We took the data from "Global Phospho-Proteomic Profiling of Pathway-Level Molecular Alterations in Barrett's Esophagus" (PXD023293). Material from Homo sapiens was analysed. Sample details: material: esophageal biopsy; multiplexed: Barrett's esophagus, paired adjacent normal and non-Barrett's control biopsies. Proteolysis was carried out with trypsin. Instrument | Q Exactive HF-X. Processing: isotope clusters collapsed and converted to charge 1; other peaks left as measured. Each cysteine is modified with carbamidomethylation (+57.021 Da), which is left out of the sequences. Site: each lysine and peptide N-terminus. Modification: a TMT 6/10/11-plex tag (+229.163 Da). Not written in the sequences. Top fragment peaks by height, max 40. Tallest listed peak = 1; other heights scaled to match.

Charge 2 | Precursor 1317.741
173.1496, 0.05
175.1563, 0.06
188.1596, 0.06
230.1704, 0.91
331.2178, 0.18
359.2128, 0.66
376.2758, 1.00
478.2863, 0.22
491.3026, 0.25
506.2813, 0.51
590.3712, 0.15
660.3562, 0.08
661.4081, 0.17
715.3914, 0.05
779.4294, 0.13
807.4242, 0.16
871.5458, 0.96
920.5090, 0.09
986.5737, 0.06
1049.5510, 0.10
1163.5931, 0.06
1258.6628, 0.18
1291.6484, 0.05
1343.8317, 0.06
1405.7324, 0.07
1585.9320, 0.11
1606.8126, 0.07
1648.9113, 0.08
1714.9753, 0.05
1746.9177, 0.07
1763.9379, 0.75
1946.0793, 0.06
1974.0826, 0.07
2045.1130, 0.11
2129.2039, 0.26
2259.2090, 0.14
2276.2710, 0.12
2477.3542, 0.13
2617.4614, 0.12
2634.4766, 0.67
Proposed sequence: EFPGFLENQKDPLAVDK (confidence 99%)
PTMs: only the fixed ones | Formula: C113[13C]12H195N24[15N]3O34 | Theoretical neutral mass: 2633.4673 Da | Explained intensity: 92% | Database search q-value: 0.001 | Taxon: Homo sapiens | Observed mass: 2633.467 Da | Stretches of unproven order: P3-G4, P12-L13
Peak annotations:
173.1496, 0.05 unknown
175.1563, 0.06 unknown
188.1596, 0.06 unknown
230.1704, 0.91 cleaved tag
331.2178, 0.18 a1
359.2128, 0.66 b1
376.2758, 1.00 y1
478.2863, 0.22 a2
491.3026, 0.25 y2
506.2813, 0.51 b2
590.3712, 0.15 y3
660.3562, 0.08 b4
661.4081, 0.17 y4
715.3914, 0.05 internal NQKD
779.4294, 0.13 a5
807.4242, 0.16 b5
871.5458, 0.96 y6
920.5090, 0.09 b6
986.5737, 0.06 y7
1049.5510, 0.10 b7
1163.5931, 0.06 b8
1258.6628, 0.18 unknown
1291.6484, 0.05 b9
1343.8317, 0.06 y8
1405.7324, 0.07 unknown
1585.9320, 0.11 y10
1606.8126, 0.07 unknown
1648.9113, 0.08 b10
1714.9753, 0.05 y11
1746.9177, 0.07 b11-NH3
1763.9379, 0.75 b11
1946.0793, 0.06 a13
1974.0826, 0.07 b13
2045.1130, 0.11 b14
2129.2039, 0.26 y15
2259.2090, 0.14 b16
2276.2710, 0.12 y16
2477.3542, 0.13 unknown
2617.4614, 0.12 unknown
2634.4766, 0.67 precursor